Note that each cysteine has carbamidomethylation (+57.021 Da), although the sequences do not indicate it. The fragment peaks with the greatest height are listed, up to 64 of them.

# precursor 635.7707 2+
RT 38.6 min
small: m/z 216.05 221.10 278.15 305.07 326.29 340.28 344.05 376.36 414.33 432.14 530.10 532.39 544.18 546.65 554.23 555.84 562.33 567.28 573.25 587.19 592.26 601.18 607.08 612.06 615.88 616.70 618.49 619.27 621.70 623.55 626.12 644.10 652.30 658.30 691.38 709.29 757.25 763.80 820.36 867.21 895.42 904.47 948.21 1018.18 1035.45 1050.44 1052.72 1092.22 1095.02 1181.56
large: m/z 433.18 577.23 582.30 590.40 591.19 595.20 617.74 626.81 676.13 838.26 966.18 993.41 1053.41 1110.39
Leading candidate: GYGPGYGGEGASGAA, probability 99%
Modifications: none
Calculated monoisotopic mass: 1269.5262 Da
Explained intensity: 67%
Order taken from the database: G1-Y2, P4-G5
Peak assignments: [(221.10, "b2"), (278.15, "b3"), (305.07, "y4"), (432.14, "b5"), (433.18, "y6"), (544.18, "y7-H2O"), (562.33, "y7"), (567.28, "a6"), (577.23, "b6-H2O"), (595.20, "b6"), (601.18, "y8-H2O"), (619.27, "y8"), (626.81, "precursor-H2O++"), (652.30, "b7"), (658.30, "y9-H2O"), (676.13, "y9"), (691.38, "b8-H2O"), (709.29, "b8"), (820.36, "b9-H2O"), (838.26, "b9"), (895.42, "b10"), (966.18, "b11"), (993.41, "y12"), (1053.41, "b12"), (1110.39, "b13"), (1181.56, "b14")]

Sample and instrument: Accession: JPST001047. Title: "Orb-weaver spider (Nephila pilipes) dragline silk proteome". organism=Nephila pilipes. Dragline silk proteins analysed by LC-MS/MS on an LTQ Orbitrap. The sample: material: dragline silk. Peptides were produced with trypsin as the protease. Instrument = LTQ Orbitrap. Fragment masses are of low resolution, good to about 0.5 m/z.